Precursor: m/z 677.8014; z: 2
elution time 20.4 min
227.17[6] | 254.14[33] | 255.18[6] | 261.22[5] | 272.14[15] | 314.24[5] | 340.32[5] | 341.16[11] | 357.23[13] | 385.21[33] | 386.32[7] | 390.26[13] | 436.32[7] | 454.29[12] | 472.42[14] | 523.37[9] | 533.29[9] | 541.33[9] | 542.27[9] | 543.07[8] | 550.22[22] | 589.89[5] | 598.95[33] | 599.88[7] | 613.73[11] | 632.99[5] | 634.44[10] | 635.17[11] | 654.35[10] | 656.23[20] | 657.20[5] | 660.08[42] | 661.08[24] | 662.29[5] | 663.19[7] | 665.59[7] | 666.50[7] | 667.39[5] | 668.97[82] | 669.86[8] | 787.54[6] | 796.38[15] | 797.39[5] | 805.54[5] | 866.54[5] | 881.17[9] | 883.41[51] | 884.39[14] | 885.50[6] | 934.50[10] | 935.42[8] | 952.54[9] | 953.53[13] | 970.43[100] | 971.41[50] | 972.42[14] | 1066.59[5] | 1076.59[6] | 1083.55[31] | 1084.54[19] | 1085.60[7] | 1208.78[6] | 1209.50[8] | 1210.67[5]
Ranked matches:
1. ASILSSDMC[+57.0215]ENK (prob. 0.99)
Theoretical neutral mass: 1353.5905 Da
Backbone bonds with an ion: 8 of 11
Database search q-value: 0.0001
Protein: NAD-specific glutamate dehydrogenase (Tb09.160.4310, Q38EX6)
Position in protein: 908-919
Matched peaks:
227.17[6] = ? | 254.14[33] = b3-H2O | 255.18[6] = ? | 261.22[5] = y2 | 272.14[15] = b3 | 314.24[5] = ? | 340.32[5] = ? | 341.16[11] = ? | 357.23[13] = a4 | 385.21[33] = b4 | 386.32[7] = b4 M+1 | 390.26[13] = y3 | 436.32[7] = ? | 454.29[12] = b5-H2O | 472.42[14] = b5 | 523.37[9] = ? | 533.29[9] = y4-NH3 or y9-H2O++ | 541.33[9] = b6-H2O | 542.27[9] = y9++ | 543.07[8] = ? | 550.22[22] = y4 | 589.89[5] = ? | 598.95[33] = y10++ | 599.88[7] = ? | 613.73[11] = ? | 632.99[5] = ? | 634.44[10] = ? | 635.17[11] = ? | 654.35[10] = ? | 656.23[20] = ? | 657.20[5] = ? | 660.08[42] = ? | 661.08[24] = ? | 662.29[5] = ? | 663.19[7] = y5-H2O | 665.59[7] = ? | 666.50[7] = ? | 667.39[5] = ? | 668.97[82] = precursor-H2O++ | 669.86[8] = ? | 787.54[6] = b8-H2O | 796.38[15] = y6 | 797.39[5] = y6 M+1 | 805.54[5] = b8 | 866.54[5] = ? | 881.17[9] = ? | 883.41[51] = y7 | 884.39[14] = y7 M+1 | 885.50[6] = ? | 934.50[10] = ? | 935.42[8] = ? | 952.54[9] = y8-H2O | 953.53[13] = y8-NH3 | 970.43[100] = y8 | 971.41[50] = y8 M+1 | 972.42[14] = ? | 1066.59[5] = ? | 1076.59[6] = b10-H2O | 1083.55[31] = y9 | 1084.54[19] = y9 M+1 | 1085.60[7] = ? | 1208.78[6] = ? | 1209.50[8] = ? | 1210.67[5] = ?

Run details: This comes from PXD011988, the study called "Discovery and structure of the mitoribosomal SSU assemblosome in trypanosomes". Biological source: Trypanosoma brucei brucei TREU927. Sample details: strain: TREU927; material: affinity-purified mitoribosomal small subunit assembly intermediate. Cleaved with trypsin. Acquisition was done on LTQ Orbitrap Elite. Fragment tolerance: 0.5 m/z.